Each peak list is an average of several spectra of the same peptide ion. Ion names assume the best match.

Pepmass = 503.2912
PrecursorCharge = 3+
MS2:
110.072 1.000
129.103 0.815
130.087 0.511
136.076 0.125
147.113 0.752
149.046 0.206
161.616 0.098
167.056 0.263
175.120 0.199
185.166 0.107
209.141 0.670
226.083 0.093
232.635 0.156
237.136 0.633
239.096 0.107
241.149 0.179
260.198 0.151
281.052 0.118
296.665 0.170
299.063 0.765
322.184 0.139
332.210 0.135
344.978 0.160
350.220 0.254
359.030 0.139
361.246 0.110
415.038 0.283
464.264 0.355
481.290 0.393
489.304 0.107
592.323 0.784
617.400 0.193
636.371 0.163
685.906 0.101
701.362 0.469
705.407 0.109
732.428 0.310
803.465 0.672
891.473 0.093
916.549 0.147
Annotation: 147.113 y1 | 260.198 y2 | 361.246 y3 | 489.304 y4 | 617.400 y5 | 732.428 y6 | 803.465 y7 | 916.549 y8 | 636.371 y11^2+ | 685.906 y12^2+ | 237.136 b2 | 350.220 b3 | 464.264 b4 | 232.635 b4^2+ | 592.323 b5 | 296.665 b5^2+ | 705.407 b6 | 891.473 b8 | 129.103 y1-H2O | 130.087 y1-NH3 | 332.210 b3-H2O | 209.141 a2 | 110.072 imm(H)
Rank 1: HVINQLADKQTIK
How sure: confident, 99%
Modifications: none
Theoretical neutral mass: 1506.8518 Da
Protein: Protein YmjC (ymjC, Q2EER5)
Organism: Escherichia coli

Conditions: The sample derives from Escherichia coli. Note that fragmentation was by HCD.